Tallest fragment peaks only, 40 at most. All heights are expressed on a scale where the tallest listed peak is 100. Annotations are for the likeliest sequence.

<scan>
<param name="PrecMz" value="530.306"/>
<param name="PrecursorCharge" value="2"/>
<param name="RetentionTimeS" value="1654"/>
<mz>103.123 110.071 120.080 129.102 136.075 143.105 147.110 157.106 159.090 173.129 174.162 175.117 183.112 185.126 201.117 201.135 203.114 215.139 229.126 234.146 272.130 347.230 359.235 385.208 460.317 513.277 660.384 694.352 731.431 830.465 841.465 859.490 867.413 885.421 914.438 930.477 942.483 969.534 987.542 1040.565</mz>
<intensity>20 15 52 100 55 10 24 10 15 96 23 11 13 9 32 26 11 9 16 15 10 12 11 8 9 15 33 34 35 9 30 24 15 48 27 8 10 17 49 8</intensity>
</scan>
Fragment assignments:
234.146,y2
347.230,y3
460.317,y4
731.431,y7
859.490,y8
129.102,y1-H2O
183.112,b2-H2O
173.129,a2
385.208,internal AAEI
Candidates:
1. SLQAAEILSK | 95%
Mods: none
Calculated monoisotopic mass: 1058.5972 Da
Explained intensity: 32%
Bond coverage: 5 of 9
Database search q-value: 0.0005
Peptide ends: one end was not made by the enzyme

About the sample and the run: The digesting enzyme was trypsin.